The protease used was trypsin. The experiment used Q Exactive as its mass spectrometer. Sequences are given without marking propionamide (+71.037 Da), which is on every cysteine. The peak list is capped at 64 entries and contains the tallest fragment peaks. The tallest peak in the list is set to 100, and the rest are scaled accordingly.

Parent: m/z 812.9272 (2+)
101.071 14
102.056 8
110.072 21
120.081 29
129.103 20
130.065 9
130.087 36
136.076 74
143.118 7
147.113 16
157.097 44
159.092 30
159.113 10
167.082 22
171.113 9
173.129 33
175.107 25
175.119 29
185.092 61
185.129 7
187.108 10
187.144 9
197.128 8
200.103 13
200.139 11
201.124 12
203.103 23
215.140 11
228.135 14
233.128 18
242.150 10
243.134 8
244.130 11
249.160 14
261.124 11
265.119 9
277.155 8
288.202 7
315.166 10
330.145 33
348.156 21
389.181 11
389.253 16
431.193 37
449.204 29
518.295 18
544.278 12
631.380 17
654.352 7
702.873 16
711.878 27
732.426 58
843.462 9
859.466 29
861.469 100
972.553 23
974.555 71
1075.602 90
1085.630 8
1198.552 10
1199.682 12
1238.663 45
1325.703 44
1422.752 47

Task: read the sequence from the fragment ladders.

Precursor record: m/z 812.9272 | charge 2+ | neutral mass 1623.840 Da.

y-ion ladder, read starting at the C-terminus, from H2O plus a proton (19.018):
y1 175.119: +156.101 = R
y2 288.202: +113.083 = L/I
y3 389.253: +101.051 = T
y4 518.295: +129.042 = E
y5 631.380: +113.085 = L/I
y6 732.426: +101.046 = T
y7 861.469: +129.043 = E
y8 974.555: +113.086 = L/I
y9 1075.602: +101.047 = T
y10 1238.663: +163.061 = Y
y11 1325.703: +87.040 = S
y12 1422.752: +97.049 = P
MH+ - last y ion: 202.10 = a mass that would fit A + M, or T + T

Combined: [202.10 Da]PSYTLETLETLR. These steps give only the mass of each gap. Leu and Ile weigh the same, so both are written L.

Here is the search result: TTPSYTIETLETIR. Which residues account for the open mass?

202.10 = TT (calculated 202.095)
The whole peptide comes to 1623.836 Da, against 1623.840 measured.

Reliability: confident
Peak assignments: 102.056 Imm-E; 136.076 Imm-Y; 175.107 a2; 175.119 y1; 185.092 b2-H2O; 187.144 internal TI-CO; 197.128 internal TI-H2O; 203.103 b2; 215.140 internal TI; 243.134 internal IE; 265.119 internal YT; 288.202 y2; 330.145 internal PSY-H2O; 348.156 internal PSY; 389.253 y3; 449.204 internal TPSY; 518.295 y4; 631.380 y5; 654.352 y11-H2O++; 702.873 y12-H2O++; 711.878 y12++; 732.426 y6; 843.462 y7-H2O; 861.469 y7; 974.555 y8; 1075.602 y9; 1238.663 y10; 1325.703 y11; 1422.752 y12